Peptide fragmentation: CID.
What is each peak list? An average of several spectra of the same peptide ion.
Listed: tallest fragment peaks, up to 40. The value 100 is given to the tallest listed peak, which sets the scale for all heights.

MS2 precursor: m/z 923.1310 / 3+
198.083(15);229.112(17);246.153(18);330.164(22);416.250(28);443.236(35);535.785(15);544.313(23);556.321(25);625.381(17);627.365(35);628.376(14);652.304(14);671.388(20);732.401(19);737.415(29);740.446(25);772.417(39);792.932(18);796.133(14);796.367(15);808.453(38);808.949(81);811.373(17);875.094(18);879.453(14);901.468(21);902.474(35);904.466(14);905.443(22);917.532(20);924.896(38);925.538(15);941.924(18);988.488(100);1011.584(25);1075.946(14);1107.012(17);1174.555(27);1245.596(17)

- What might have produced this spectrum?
  1. SIEILALQDYFQTADASEDLQAVAR (confidence 0.99)

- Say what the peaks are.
  246.153 [y2]; 416.250 [y4]; 544.313 [y5]; 772.417 [y7]; 901.468 [y8]; 988.488 [y9]; 1174.555 [y11]; 1245.596 [y12]; 811.373 [y15^2+]; 330.164 [b3]; 443.236 [b4]; 556.321 [b5]; 627.365 [b6]; 740.446 [b7]; 941.924 [y17-NH3^2+]; 229.112 [int(DL)]; 628.376 [b6 isotope]